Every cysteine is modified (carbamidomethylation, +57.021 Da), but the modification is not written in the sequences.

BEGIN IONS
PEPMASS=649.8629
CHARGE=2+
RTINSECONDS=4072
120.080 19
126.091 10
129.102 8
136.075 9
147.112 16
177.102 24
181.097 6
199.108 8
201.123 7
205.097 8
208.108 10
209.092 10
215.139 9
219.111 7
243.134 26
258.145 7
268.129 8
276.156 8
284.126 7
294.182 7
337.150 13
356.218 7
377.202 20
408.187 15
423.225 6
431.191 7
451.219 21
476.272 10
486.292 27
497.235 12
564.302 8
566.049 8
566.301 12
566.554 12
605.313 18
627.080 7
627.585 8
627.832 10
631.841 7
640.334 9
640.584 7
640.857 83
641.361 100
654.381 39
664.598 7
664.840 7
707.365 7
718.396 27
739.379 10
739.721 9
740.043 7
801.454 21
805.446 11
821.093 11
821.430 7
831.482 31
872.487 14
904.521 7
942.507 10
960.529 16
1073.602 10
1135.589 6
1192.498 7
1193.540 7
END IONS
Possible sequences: {"QPLELLEVTEK": 0.99}
Modified residues: none | Formula: C58H99N13O20 | Calculated mass: 1297.7129 Da | Precursor error: -1.3 ppm | Backbone bonds with an ion: 9 of 10 | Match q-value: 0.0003 | Precursor neutral mass: 1297.711 Da | Order not shown by the fragments: Q1-P2
Fragment ions: 129.102 is y1-H2O, 147.112 is y1, 201.123 is VT internal, 208.108 is b2-H2O, 209.092 is b2-NH3, 215.139 is LE-CO internal, 243.134 is LE internal, 258.145 is y2-H2O, 276.156 is y2, 356.218 is LEL internal, 377.202 is y3, 451.219 is b4-NH3, 476.272 is y4, 564.302 is b5-NH3, 605.313 is y5, 640.857 is parent-H2O 2+, 641.361 is parent-H2O 2+ iso1, 718.396 is y6, 805.446 is b7-H2O, 831.482 is y7, 904.521 is b8-H2O, 942.507 is y8-H2O, 960.529 is y8, 1073.602 is y9, 1135.589 is b10-NH3

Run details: Digestion: trypsin. The mass spectrometer used was LTQ Orbitrap, with HCD as the fragmentation method.